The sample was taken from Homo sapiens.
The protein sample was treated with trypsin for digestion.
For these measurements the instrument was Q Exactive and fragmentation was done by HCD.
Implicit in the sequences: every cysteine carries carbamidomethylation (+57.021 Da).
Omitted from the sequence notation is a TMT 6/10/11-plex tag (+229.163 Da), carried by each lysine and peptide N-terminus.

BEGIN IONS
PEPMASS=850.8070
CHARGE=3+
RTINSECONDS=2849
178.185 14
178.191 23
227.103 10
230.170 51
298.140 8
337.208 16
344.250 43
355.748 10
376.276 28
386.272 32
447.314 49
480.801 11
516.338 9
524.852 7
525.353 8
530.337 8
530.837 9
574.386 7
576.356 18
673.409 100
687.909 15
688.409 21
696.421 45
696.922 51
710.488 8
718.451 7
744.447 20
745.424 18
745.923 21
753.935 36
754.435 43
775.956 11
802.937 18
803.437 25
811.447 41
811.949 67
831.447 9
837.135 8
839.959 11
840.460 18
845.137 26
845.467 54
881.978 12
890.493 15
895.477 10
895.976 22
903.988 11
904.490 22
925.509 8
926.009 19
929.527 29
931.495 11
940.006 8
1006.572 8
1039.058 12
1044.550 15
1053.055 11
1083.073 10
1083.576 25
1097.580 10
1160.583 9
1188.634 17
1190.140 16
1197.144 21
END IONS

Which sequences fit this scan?
RPLRPQVVTDDDGQAPEAK
Probability: 99%

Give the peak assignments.
int(PE) = 227.10, tag ion = 230.17, int(APE) = 298.14, y4 2+ = 337.21, y1 = 376.28, b1 = 386.27, y2 = 447.31, b6-NH3 2+ = 480.80, b7-NH3 2+ = 530.34, b7-NH3 2+ M+1 = 530.84, y3 = 576.36, y4 = 673.41, b10-NH3 2+ = 687.91, b10-NH3 2+ M+1 = 688.41, b10 2+ = 696.42, b10 2+ M+1 = 696.92, y5 = 744.45, b11-NH3 2+ = 745.42, b11-NH3 2+ M+1 = 745.92, b11 2+ = 753.94, b11 2+ M+1 = 754.44, b12-NH3 2+ = 802.94, b12-NH3 2+ M+1 = 803.44, b12 2+ = 811.45, b12 2+ M+1 = 811.95, b13-NH3 2+ = 831.45, b13 2+ = 839.96, b13 2+ M+1 = 840.46, precursor-NH3 3+ = 845.14, precursor-NH3 3+ M+1 = 845.47, b14-NH3 2+ = 895.48, b14 2+ = 903.99, b14 2+ M+1 = 904.49, y7 = 929.53, y8 = 1044.55, y18 2+ = 1083.07, y18 2+ M+1 = 1083.58

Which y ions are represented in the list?
y1, y2, y3, y4, y5, y7, y8 and y18.